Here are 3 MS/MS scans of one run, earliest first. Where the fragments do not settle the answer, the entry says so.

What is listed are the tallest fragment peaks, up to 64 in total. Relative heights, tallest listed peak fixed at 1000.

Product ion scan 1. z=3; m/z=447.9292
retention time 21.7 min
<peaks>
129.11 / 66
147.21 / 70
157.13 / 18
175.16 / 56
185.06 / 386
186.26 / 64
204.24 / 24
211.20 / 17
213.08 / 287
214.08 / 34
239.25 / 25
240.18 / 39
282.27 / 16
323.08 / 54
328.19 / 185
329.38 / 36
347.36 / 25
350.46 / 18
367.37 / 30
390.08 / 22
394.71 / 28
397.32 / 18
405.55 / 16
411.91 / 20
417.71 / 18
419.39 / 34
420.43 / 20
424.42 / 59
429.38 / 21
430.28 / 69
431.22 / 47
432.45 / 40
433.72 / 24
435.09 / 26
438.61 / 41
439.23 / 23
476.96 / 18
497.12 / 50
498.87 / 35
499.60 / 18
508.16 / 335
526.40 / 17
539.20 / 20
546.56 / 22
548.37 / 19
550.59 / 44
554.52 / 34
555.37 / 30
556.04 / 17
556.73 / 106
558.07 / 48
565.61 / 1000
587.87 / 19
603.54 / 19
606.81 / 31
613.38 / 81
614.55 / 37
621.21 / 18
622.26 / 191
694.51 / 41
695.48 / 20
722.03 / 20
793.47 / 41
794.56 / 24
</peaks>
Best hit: VLDPEGKGTIK(+57.02)K (low) / VLDPEGK(+57.02)GTIKK (very low)
Too few site-determining ions to place the modification firmly.
Precursor neutral mass: 1340.766 Da
Labelled peaks for the leading candidate:
129.11  y1-H2O
147.21  y1
185.06  a2
213.08  b2
328.19  b3
394.71  y7²⁺
508.16  y9²⁺
556.73  y10-H2O²⁺ or y10-NH3²⁺
565.61  y10²⁺
622.26  y11²⁺

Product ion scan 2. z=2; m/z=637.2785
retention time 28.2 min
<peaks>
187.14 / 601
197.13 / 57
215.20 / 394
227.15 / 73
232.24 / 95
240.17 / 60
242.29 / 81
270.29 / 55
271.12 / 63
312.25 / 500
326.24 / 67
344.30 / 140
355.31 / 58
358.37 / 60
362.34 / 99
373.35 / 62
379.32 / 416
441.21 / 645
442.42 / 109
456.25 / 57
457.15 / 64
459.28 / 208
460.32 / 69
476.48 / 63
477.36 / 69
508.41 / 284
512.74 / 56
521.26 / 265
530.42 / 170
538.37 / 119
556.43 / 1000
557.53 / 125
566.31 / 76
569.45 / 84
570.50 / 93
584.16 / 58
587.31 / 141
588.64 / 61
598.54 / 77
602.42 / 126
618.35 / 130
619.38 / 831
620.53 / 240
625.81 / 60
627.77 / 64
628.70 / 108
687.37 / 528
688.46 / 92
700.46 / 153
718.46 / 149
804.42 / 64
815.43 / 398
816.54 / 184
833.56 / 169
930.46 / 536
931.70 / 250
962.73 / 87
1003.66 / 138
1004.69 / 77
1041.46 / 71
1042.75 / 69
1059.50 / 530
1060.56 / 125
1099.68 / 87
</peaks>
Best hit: TLEDQMN(+0.98)EHR (very high)
Calculated monoisotopic mass: 1272.5405 Da
Precursor neutral mass: 1272.542 Da
Order not shown by the fragments: T1-L2, H9-R10
Labelled peaks:
187.14  a2
197.13  b2-H2O
215.20  b2
312.25  y2
326.24  b3-H2O
344.30  b3
441.21  y3
459.28  b4
460.32  b4 13C
521.26  y8-H2O²⁺
530.42  y8²⁺
538.37  y4-H2O
556.43  y4
557.53  y4 13C
587.31  b5
687.37  y5
688.46  y5 13C
700.46  b6-H2O
718.46  b6
815.43  y6
816.54  y6 13C
833.56  b7
930.46  y7
1041.46  y8-H2O
1059.50  y8
1060.56  y8 13C

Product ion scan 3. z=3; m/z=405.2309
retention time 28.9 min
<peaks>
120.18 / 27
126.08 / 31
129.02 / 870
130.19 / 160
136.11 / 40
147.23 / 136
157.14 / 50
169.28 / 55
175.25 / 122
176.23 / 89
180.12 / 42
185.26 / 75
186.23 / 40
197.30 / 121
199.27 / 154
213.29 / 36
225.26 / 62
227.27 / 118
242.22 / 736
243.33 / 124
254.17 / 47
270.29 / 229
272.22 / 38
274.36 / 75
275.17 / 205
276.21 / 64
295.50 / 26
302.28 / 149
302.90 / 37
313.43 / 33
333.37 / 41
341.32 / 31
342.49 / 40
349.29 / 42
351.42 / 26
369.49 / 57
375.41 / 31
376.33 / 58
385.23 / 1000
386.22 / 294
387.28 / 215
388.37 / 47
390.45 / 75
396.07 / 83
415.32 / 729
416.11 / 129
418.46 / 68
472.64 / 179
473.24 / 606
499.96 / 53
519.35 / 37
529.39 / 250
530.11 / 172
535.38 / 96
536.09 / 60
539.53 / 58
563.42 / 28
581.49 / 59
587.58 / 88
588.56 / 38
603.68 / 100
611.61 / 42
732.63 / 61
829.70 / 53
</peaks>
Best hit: (+57.02)-VLDPEGKGTIK (high)
Calculated monoisotopic mass: 1212.6714 Da
Precursor neutral mass: 1212.671 Da
Order not shown by the fragments: G6-I10
Labelled peaks:
129.02  a1 or y1-H2O
147.23  y1
157.14  b1
242.22  a2 or y2-H2O
270.29  b2
302.28  y6²⁺
385.23  b3
386.22  b3 13C
415.32  y8²⁺
473.24  y9²⁺
529.39  y10²⁺ or y5-NH3
603.68  y6
732.63  y7
829.70  y8

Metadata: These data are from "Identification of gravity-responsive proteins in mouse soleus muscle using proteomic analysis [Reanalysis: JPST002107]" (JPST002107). The material is from Mus musculus. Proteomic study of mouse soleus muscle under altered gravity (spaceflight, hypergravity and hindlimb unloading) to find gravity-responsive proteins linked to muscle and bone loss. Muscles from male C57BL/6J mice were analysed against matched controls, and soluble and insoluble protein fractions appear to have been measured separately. Digestion: trypsin. Instrument: LTQ Orbitrap Elite, CID. MS2 resolution: low (0.5 m/z tolerance).